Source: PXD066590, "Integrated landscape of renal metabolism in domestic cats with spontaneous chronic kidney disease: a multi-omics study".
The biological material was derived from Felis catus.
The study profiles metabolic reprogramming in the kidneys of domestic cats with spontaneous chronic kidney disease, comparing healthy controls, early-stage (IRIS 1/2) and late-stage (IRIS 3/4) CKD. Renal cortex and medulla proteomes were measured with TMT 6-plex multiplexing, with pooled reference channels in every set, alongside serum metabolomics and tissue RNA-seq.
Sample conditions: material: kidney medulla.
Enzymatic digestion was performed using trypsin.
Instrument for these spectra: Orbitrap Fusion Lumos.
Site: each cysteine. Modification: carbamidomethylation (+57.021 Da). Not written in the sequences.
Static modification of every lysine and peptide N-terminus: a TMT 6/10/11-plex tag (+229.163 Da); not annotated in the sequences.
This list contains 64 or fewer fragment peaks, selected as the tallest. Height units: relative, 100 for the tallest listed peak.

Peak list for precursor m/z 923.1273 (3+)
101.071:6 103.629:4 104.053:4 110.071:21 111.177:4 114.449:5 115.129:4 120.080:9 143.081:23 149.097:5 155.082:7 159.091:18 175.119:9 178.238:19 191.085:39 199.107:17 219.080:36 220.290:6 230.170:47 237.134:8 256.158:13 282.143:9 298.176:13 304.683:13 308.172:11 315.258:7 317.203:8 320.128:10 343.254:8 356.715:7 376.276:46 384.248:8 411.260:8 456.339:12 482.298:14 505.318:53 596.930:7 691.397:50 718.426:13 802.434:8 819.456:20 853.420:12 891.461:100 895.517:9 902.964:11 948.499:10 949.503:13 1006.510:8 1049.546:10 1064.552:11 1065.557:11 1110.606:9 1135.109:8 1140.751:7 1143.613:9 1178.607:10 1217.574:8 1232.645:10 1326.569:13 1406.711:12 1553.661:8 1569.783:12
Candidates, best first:
1) SPPPPWDQAGSEGPAPAYVASGPFR (60%)
Ions assigned:
tag ion 230.170
imm W 159.091
y10 isotope 1065.557
y10 1064.552
y12 1232.645
imm F 120.080
y1 175.119
y24-17^2+ 1217.574
b7 1006.510
b1 317.203
imm Q 101.071